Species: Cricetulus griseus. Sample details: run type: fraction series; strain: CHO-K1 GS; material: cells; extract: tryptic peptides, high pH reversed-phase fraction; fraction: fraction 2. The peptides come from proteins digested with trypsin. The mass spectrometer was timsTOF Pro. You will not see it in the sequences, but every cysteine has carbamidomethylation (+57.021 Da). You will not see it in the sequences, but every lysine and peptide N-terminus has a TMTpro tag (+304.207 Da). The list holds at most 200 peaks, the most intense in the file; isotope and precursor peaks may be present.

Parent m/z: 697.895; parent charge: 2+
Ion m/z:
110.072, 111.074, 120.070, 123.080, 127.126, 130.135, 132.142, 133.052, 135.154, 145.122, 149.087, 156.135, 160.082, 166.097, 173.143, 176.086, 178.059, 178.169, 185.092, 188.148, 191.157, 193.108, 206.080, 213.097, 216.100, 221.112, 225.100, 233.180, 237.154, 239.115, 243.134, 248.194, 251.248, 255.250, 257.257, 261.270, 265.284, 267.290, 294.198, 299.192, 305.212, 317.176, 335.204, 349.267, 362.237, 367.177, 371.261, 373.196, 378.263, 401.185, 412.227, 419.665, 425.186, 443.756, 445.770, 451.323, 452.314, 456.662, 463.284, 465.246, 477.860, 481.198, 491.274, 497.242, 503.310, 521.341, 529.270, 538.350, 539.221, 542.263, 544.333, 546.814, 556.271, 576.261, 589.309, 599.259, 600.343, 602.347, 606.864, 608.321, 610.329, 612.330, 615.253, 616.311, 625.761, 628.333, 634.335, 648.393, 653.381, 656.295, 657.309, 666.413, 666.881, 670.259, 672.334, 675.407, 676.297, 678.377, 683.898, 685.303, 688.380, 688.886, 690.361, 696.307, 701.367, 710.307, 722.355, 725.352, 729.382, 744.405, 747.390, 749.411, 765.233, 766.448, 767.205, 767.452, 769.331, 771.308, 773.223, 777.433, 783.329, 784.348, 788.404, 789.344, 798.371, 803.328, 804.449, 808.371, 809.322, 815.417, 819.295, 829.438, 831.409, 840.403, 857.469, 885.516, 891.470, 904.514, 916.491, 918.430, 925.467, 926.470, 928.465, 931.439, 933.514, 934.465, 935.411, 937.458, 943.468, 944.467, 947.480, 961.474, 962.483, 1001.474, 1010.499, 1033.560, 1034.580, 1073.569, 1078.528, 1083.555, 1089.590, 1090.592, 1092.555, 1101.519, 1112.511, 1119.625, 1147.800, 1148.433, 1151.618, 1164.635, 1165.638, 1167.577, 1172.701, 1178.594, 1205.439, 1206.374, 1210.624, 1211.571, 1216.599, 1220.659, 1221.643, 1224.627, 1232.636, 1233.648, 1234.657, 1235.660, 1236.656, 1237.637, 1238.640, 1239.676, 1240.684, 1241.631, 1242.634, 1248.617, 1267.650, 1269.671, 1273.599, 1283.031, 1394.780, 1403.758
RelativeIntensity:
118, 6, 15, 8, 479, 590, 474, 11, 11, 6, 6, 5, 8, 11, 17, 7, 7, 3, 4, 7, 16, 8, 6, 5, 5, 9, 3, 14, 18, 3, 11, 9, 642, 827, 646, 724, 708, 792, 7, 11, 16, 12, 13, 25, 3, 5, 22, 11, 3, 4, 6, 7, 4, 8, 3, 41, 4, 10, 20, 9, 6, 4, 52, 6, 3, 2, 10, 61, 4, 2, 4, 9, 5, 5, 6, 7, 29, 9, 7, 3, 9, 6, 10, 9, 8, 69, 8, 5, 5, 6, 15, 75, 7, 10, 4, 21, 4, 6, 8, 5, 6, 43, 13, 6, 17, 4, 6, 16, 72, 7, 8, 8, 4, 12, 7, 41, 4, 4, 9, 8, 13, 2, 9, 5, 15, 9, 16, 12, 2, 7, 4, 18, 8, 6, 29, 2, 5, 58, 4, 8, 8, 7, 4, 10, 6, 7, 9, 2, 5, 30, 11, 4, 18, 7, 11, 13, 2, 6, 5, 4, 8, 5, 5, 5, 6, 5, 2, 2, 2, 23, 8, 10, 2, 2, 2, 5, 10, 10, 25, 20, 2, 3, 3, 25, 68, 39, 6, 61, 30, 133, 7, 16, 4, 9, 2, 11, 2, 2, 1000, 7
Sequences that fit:
* GEHTQSK | high, 90%
Mods: only the fixed ones
Monoisotopic mass: 1393.7811 Da
Share of listed intensity explained: 36%
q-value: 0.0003
Protein match: LIM domain and actin binding 1 (Lima1, G3HX69)
Location: 204-210
Residues the ladder does not order: none
Peak assignments: 1394.780: prec | 130.135: reporter | 127.126: reporter | 132.142: reporter | 110.072: imm H | 666.413: y3 | 729.382: b4 | 628.333: b3 | 538.350: y2 | 904.514: y5 | 491.274: b2 | 688.886: prec-H2O++ | 451.323: y1 | 767.452: y4 | 944.467: b6 | 600.343: a3 | 463.284: a2 | 305.212: whole tag | 1033.560: y6 | 135.154: reporter | 610.329: b3-H2O | 443.756: y5-H2O++ | 111.074: imm H isotope | 840.403: b5-NH3 | 648.393: y3-H2O | 362.237: b1